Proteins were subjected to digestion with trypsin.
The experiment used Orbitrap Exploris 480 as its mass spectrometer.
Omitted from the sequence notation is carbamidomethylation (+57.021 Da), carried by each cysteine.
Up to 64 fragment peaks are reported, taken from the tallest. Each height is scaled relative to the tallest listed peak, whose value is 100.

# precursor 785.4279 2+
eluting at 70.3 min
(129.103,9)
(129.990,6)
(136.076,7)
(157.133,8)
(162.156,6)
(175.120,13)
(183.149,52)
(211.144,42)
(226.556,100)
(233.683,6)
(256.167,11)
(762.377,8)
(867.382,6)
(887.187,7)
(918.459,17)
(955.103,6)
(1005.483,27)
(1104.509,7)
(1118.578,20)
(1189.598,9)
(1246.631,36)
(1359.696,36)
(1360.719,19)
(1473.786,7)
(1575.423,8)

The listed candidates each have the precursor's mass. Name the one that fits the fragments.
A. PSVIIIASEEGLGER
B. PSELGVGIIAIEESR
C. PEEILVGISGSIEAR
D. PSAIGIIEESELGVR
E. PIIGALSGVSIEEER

E - PIIGALSGVSIEEER.

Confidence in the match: confident, 99%
What each peak is:
- y1, 175.120
- y6, 762.377
- y8, 918.459
- y9, 1005.483
- y10, 1118.578
- y11, 1189.598
- y12, 1246.631
- y13, 1359.696
- b2, 211.144
- a2, 183.149